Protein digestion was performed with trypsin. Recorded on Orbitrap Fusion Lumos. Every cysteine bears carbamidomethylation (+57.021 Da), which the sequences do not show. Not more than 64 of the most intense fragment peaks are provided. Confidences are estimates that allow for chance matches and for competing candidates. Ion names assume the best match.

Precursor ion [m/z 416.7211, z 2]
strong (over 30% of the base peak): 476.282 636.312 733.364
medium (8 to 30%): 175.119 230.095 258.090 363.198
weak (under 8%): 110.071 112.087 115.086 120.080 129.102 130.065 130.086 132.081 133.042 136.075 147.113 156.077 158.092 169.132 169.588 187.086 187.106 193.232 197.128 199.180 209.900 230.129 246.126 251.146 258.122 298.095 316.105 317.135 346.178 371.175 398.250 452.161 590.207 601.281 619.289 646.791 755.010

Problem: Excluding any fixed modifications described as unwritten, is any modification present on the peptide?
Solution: No.

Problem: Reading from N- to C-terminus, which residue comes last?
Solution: R (arginine).

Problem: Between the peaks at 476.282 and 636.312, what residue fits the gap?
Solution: A gap of 160.030 fits cysteine (C) with carbamidomethylation, residue mass 160.031.

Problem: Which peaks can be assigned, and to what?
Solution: 175.12 = y1 +R | 363.20 = y3 +ST | 476.28 = y4 +L | 636.31 = y5 +C | 733.36 = y6 +P | 197.13 = b2 +VP | 158.09 = y1-NH3 | 230.13 = y4-NH3++ | 619.29 = y5-NH3 | 169.13 = a2 | 230.10 = internal PC-CO | 258.09 = internal PC | 371.18 = internal PCL | 112.09 = imm R-NH3 | 133.04 = imm C(cam)

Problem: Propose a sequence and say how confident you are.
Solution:
  VPCLSTR - 99%

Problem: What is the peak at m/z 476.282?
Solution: m/z 476.282 = y4; the last 4 residues (LSTR), charge 1+.

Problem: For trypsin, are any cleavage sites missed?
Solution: Missed sites: 0.